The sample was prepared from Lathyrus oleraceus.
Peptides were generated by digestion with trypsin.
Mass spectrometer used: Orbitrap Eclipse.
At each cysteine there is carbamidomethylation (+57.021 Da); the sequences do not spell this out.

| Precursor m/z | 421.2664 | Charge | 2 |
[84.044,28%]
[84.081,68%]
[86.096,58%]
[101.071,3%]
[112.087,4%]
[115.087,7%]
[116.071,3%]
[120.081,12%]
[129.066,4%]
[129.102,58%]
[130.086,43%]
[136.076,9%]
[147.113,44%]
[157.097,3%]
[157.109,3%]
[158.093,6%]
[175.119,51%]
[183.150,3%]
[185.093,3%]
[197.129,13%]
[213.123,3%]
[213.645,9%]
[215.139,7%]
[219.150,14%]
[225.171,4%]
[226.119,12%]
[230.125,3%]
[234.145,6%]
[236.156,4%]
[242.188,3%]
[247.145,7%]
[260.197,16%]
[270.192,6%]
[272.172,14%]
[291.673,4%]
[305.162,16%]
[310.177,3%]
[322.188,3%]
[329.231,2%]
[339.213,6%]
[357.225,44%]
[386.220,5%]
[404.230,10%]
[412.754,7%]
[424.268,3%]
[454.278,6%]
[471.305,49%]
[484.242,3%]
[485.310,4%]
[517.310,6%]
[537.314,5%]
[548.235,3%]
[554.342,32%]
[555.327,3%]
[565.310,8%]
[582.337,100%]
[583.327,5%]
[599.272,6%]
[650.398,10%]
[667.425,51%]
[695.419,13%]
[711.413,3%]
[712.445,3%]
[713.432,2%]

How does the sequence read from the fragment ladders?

Precursor neutral mass is 840.518 Da (m/z 421.2664, charge state 2+).

y fragments, read from the C-terminus, starting with one water and one proton (19.018):
y1 147.113: +128.095 = K
y2 260.197: +113.084 = L/I
y4 485.310: +225.113 = a gap (could be P + Q, in either order)
Taking the last y ion from MH+ leaves 356.22 = a stretch of undetermined residues

We read the b series from the N-terminus, starting from a proton (1.007):
b2 270.192: +269.185 = a gap (could be L/I + R, in either order)
b3 357.225: +87.033 = S
b4 454.278: +97.053 = P
b5 582.337: +128.059 = Q
b6 695.419: +113.082 = L/I
Gap between the last b ion and the whole peptide (MH+, less water): 128.10 = K

Result: [269.185]SPQLK, incomplete where a mass is shown. Any L could be I.

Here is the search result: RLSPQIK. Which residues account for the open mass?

- RL: calculated 269.185, observed 269.185
Total: 840.518 Da calculated, 840.518 Da from the precursor.

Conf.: 95%
Fragment matches: 84.044 is immonium Q-NH3, 84.081 is immonium K-NH3, 86.096 is immonium L/I, 101.071 is immonium Q, 112.087 is immonium R-NH3, 129.102 is y1-H2O, 130.086 is y1-NH3, 147.113 is y1, 157.097 is SP-CO internal, 185.093 is SP internal, 226.119 is PQ internal, 242.188 is y2-H2O, 260.197 is y2, 270.192 is b2, 291.673 is b5++, 329.231 is a3, 339.213 is b3-H2O, 357.225 is b3, 412.754 is prec-NH3++, 454.278 is b4, 485.310 is y4, 554.342 is a5, 565.310 is b5-NH3, 582.337 is b5, 667.425 is a6, 695.419 is b6